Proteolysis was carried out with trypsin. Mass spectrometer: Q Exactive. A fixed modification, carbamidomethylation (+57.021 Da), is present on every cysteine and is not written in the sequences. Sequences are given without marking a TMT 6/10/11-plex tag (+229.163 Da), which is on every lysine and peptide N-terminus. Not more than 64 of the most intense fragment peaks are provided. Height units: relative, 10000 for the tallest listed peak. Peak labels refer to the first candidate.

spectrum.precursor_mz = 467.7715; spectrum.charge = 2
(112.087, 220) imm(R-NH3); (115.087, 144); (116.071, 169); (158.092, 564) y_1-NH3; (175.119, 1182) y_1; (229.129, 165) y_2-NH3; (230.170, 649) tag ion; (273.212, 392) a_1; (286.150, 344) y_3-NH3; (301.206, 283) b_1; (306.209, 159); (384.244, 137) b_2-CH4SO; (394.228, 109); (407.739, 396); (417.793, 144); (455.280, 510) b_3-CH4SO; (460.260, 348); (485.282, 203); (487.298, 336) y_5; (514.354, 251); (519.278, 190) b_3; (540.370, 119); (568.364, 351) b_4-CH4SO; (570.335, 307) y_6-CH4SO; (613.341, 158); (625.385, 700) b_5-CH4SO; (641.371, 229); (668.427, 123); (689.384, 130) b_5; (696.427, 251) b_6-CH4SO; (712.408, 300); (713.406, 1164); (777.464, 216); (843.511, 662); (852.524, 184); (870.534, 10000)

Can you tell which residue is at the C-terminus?
Arginine [R].

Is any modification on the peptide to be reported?
Yep: oxidation on M2.

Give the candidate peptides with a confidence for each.
AM[+15.9949]AIGAR
Confidence: 0.99

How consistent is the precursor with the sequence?
Since the calculated m/z is 467.7707, the error works out to +1.7 ppm.